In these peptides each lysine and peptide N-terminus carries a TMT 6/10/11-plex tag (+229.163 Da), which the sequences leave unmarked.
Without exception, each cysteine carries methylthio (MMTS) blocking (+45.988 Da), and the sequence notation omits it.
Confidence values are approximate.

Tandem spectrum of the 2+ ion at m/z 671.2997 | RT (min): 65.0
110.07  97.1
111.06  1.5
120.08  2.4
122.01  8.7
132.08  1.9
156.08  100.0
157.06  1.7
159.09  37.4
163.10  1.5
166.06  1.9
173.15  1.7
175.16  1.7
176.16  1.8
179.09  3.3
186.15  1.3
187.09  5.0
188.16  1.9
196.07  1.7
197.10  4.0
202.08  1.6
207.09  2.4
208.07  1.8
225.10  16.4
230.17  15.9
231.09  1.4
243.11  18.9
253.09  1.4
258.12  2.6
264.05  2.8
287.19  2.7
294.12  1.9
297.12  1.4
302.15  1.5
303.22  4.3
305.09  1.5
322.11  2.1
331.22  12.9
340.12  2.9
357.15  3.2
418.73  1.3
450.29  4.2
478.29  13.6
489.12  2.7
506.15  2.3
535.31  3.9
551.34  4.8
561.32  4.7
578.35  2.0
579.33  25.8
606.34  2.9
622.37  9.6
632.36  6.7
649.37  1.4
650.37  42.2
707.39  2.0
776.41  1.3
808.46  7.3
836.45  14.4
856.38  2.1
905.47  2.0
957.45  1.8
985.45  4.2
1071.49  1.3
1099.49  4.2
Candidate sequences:
* TFTAWCNSH 0.99
Monoisotopic mass: 1340.5845 Da
Precursor error: +0.3 ppm
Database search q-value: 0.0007
Annotated peaks:
110.07  immonium H
120.08  immonium F
156.08  y(1)
159.09  immonium W
202.08  int. NS
225.10  y(2)-H2O
230.17  whole tag
243.11  y(2)
258.12  int. AW
264.05  int. CN
303.22  a(1)
331.22  b(1)
340.12  y(3)-NH3
357.15  y(3)
450.29  a(2)
478.29  b(2)
489.12  y(4)-NH3
506.15  y(4)
551.34  a(3)
561.32  b(3)-H2O
579.33  b(3)
622.37  a(4)
632.36  b(4)-H2O
650.37  b(4)
808.46  a(5)
836.45  b(5)
957.45  a(6)
985.45  b(6)
1071.49  a(7)
1099.49  b(7)

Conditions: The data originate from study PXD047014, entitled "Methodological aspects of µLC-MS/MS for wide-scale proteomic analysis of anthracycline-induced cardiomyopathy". This sample is of Oryctolagus cuniculus origin. Recorded for this sample: strain: New Zealand White; material: left ventricular myocardium; tmt channels: daunorubicin-treated and saline control, 3 animals each. Cleavage enzyme: trypsin. The instrument in this experiment was Q Exactive; ions were fragmented by HCD.